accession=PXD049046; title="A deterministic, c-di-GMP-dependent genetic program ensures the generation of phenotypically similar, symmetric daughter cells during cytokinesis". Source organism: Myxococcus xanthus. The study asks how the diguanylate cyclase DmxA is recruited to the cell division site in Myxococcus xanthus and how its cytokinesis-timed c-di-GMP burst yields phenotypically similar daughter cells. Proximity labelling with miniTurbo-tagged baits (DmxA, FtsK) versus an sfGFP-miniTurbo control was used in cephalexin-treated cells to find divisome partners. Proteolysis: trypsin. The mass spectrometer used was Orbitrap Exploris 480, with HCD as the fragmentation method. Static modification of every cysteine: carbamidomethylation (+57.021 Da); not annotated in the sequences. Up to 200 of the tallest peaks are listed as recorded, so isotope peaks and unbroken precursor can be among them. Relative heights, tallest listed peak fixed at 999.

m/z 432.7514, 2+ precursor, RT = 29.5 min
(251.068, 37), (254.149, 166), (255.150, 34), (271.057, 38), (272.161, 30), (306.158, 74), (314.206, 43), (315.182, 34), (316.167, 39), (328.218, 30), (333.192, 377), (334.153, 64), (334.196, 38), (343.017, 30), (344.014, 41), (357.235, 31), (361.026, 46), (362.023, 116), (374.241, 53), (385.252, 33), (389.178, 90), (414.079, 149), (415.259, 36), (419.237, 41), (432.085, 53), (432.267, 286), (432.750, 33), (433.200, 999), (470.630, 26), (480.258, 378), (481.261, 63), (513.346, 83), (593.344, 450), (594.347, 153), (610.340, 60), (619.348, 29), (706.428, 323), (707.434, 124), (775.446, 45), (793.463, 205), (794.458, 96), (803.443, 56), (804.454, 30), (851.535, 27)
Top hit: ASLLFWK
Conf.: 0.99
Lower-ranked matches: none found
Mass error: -2.6 ppm | Backbone bonds with an ion: 5 of 6 | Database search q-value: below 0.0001 | Measured neutral mass: 863.488 Da
Annotated peaks: 254.149 = b3-H2O, 255.150 = b3-H2O isotope, 272.161 = b3, 306.158 = internal-FW-CO, 314.206 = internal-SLL, 315.182 = y2-H2O, 316.167 = y2-NH3, 333.192 = y2, 334.153 = internal-FW, 334.196 = y2 isotope, 374.241 = internal-LLF, 432.750 = precursor++, 480.258 = y3, 481.261 = y3 isotope, 593.344 = y4, 594.347 = y4 isotope, 706.428 = y5, 707.434 = y5 isotope, 775.446 = y6-H2O, 793.463 = y6